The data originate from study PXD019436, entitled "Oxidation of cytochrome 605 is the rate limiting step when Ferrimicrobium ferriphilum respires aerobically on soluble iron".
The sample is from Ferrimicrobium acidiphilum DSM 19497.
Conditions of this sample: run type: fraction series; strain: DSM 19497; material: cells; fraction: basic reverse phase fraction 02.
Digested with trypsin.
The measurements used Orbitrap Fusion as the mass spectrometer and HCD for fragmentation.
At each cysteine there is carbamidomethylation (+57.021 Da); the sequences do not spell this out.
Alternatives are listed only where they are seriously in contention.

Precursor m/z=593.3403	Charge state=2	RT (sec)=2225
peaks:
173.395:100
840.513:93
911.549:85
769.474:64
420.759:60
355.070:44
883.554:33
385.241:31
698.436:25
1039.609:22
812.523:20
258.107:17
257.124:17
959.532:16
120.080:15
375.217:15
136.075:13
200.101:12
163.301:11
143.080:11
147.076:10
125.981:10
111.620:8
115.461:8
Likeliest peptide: AFRPLLAAAQGA
Match confidence: 0.99
Elemental formula: C54H88N16O14 | Calculated mass: 1184.6666 Da | Precursor error: -0.5 ppm | Backbone bonds with an ion: 6 of 11 | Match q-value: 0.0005 | Source protein: Enoyl-[acyl-carrier-protein] reductase [NADH] (inhA, A0A0D8FYU6) | Position in protein: 129-140 | Taxon: Ferrimicrobium acidiphilum | Precursor neutral mass: 1184.666 Da | Termini: one end was not made by the enzyme | Residues the ladder does not order: A1-R3, P4-L6, G11-A12
Annotation: 120.080 -> immonium F, 143.080 -> internal AA, 147.076 -> y2, 257.124 -> y3-H2O, 258.107 -> y3-NH3, 375.217 -> b3, 385.241 -> b7^2, 420.759 -> b8^2, 698.436 -> b6, 769.474 -> b7, 840.513 -> b8, 883.554 -> a9, 911.549 -> b9, 1039.609 -> b10